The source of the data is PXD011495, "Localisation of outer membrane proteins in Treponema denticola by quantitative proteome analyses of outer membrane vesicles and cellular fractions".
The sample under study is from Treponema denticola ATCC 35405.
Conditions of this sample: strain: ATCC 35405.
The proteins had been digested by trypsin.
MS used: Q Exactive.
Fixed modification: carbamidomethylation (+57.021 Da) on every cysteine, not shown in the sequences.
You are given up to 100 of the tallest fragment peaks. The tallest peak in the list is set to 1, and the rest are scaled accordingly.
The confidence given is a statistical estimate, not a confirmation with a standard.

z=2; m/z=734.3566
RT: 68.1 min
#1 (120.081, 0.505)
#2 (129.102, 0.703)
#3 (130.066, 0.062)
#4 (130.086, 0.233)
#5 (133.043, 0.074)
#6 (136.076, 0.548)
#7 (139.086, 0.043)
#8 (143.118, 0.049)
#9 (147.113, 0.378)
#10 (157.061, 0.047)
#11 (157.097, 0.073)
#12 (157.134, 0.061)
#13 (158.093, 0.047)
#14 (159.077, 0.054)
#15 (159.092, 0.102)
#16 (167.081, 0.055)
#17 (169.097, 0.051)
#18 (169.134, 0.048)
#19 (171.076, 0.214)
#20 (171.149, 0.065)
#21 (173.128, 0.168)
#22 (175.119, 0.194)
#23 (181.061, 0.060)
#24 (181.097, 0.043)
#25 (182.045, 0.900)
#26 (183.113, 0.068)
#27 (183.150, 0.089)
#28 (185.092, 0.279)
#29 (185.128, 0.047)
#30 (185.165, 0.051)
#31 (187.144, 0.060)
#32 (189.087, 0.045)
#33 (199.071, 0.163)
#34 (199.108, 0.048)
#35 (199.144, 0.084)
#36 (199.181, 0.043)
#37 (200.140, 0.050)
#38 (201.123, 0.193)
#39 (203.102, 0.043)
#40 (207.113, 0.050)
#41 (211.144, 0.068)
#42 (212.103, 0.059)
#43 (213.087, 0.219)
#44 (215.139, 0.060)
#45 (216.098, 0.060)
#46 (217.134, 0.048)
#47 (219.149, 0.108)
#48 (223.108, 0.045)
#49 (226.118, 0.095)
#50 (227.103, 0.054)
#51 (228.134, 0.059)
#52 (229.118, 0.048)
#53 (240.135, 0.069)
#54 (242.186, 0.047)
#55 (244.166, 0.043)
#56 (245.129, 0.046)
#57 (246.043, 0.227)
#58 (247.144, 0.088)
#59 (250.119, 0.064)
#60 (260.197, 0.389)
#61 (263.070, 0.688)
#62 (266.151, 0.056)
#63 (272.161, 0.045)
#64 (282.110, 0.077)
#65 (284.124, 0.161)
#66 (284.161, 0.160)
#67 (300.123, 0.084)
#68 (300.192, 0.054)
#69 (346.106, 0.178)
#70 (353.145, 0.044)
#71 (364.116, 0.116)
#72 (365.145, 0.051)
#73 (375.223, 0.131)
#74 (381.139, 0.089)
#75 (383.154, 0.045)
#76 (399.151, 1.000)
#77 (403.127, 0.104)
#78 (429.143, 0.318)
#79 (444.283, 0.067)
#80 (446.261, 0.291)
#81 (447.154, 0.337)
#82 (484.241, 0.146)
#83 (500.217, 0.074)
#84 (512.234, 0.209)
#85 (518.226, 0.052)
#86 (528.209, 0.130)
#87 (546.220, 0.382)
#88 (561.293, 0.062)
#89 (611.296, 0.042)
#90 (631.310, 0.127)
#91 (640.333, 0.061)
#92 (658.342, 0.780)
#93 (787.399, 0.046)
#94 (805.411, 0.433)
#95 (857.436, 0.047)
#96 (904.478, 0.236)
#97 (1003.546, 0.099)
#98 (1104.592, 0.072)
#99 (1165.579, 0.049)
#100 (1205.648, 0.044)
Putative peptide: DM[+15.9949]TTVVFPDADIK (99%)
Chemical formula: C64H102N14O23S; Theoretical neutral mass: 1466.6963 Da; Precursor mass error: +1.6 ppm; Share of listed intensity explained: 51%; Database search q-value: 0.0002; Source protein: Cytidylate kinase (cmk, Q73KY7); Residues: 134-146; Observed mass: 1466.699 Da
Peak annotations:
m/z 147.11: y1
m/z 260.20: y2
m/z 375.22: y3
m/z 446.26: y4
m/z 561.29: y5
m/z 658.34: y6
m/z 805.41: y7
m/z 904.48: y8
m/z 1003.55: y9
m/z 1104.59: y10
m/z 1205.65: y11
m/z 263.07: b2
m/z 364.12: b3
m/z 129.10: y1-H2O
m/z 130.09: y1-NH3
m/z 242.19: y2-H2O
m/z 640.33: y6-H2O
m/z 787.40: y7-H2O
m/z 199.07: b2-CH4SO
m/z 346.11: b3-H2O
m/z 447.15: b4-H2O
m/z 546.22: b5-H2O
m/z 284.12: PDA internal
m/z 300.19: TVV internal
m/z 399.15: PDAD internal
m/z 512.23: PDADI internal
m/z 120.08: imm F